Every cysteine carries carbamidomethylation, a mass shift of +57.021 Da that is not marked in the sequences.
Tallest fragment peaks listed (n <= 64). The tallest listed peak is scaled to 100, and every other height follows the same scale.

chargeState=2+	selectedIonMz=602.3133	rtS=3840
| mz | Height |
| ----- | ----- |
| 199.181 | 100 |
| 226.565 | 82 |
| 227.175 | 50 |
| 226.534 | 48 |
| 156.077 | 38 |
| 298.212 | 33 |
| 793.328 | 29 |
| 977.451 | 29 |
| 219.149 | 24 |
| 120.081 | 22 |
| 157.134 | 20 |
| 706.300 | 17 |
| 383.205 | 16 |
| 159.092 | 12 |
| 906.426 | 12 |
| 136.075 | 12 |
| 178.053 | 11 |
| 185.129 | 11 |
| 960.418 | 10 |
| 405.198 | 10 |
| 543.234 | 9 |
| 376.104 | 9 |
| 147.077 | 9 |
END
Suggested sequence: LIALSYCNLH 50%; or LIALSYCNIH 50%
Ions assigned (best match): imm. Y 136.08, y1 156.08, internal-IA-CO 157.13, internal-IA 185.13, a2 199.18, b2 227.18, b3 298.21, y3 383.21, y4 543.23, y5 706.30, y6 793.33, y7 906.43, y8-NH3 960.42, y8 977.45

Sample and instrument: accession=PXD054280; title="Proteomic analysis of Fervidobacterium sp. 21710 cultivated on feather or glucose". Experimental condition: organism: Fervidobacterium sp; strain: DSM 21710; genome: CP126500. The digest was prepared with trypsin. Instrument = Orbitrap Exploris 480.